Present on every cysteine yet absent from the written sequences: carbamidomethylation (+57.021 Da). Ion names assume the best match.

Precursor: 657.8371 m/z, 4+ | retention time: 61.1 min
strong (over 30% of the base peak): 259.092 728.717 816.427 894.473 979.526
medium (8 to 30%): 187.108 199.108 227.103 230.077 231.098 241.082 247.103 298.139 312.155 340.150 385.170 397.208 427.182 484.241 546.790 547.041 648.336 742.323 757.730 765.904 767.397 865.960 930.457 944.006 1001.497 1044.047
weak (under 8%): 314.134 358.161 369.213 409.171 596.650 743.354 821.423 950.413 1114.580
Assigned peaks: internal VS at 187.108, internal PE-CO at 199.108, internal PE at 227.103, a2 at 231.098, b2-H2O at 241.082, b2 at 259.092, internal PEA at 298.139, internal SPE at 314.134, b3-H2O at 340.150, b3 at 358.161, internal SPEA at 385.170, internal PEAV at 397.208, b4-H2O at 427.182, y15^3 at 596.650, y19^3 at 728.717, b7 at 742.323, y20^3 at 757.730, y12^2 at 765.904, y14^2 at 865.960, y15^2 at 894.473, y16^2 at 944.006, y17^2 at 979.526, y18^2 at 1044.047
Best hit: EEVSPEAVGVTSQRPVFCPFHKK
Confidence: strong, 90%
Mods: only the fixed ones
Formula: C117H182N32O35S
Calculated mass: 2627.3166 Da
Explained intensity: 68%
Cleavages seen: 9 of 22
Protein's organism: Homo sapiens
Observed mass: 2627.319 Da
Residues the ladder does not order: V10-T11, S12-K23

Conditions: Sampled organism(s): Homo sapiens. Sample details: strain: U2OS; treatment: hydroxyurea; time: 2 h; extract: His10-SUMO-2 conjugate purification (denaturing). The protease used was trypsin. Fragmentation | HCD.